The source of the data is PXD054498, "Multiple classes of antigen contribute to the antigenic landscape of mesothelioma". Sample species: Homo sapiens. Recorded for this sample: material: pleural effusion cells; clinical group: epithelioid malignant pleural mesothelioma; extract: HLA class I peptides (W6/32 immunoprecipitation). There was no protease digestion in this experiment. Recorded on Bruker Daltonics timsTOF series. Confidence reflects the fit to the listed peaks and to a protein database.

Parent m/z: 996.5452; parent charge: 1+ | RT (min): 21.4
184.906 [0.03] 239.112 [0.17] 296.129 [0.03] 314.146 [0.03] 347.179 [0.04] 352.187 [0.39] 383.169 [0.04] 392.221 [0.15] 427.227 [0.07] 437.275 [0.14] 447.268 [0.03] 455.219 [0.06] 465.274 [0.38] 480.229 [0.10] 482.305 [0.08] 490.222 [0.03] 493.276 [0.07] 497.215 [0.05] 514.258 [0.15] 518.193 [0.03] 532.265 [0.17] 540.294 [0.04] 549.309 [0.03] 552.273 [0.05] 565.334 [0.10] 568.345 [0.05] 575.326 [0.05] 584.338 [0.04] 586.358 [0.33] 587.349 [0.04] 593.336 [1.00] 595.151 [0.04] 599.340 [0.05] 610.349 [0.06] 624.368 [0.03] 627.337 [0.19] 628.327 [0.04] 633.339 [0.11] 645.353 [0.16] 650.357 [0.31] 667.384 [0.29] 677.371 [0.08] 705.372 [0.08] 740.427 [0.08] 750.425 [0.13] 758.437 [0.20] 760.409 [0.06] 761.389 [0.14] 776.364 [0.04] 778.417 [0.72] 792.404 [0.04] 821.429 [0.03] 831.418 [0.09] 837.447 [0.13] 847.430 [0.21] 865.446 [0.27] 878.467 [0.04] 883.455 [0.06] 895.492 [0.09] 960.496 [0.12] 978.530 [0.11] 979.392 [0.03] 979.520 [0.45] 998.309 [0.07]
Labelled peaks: 532.265 = y5, 645.353 = y6, 758.437 = y7, 895.492 = y8, 239.112 = b2, 465.274 = b4, 593.336 = b5, 650.357 = b6, 778.417 = b7, 865.446 = b8, 514.258 = y5-H2O, 627.337 = y6-H2O, 628.327 = y6-NH3, 740.427 = y7-H2O, 878.467 = y8-NH3, 447.268 = b4-H2O, 575.326 = b5-H2O, 633.339 = b6-NH3, 760.409 = b7-H2O, 761.389 = b7-NH3, 847.430 = b8-H2O, 565.334 = a5, 750.425 = a7, 837.447 = a8, 978.530 = precursor-H2O, 979.520 = precursor-NH3, 314.146 = int(QGQ), 427.227 = int(LQGQ)
Best match: THLLQGQSL [high, 99%]
Elemental formula: C43H73N13O14
Theoretical neutral mass: 995.5400 Da
Precursor error: -2.1 ppm
Bond coverage: 8 of 8
Protein: T-cell surface glycoprotein CD4 (CD4, P01730)
Residues: 131-139
Protein's organism: Homo sapiens
Observed mass: 995.538 Da
Order taken from the database: none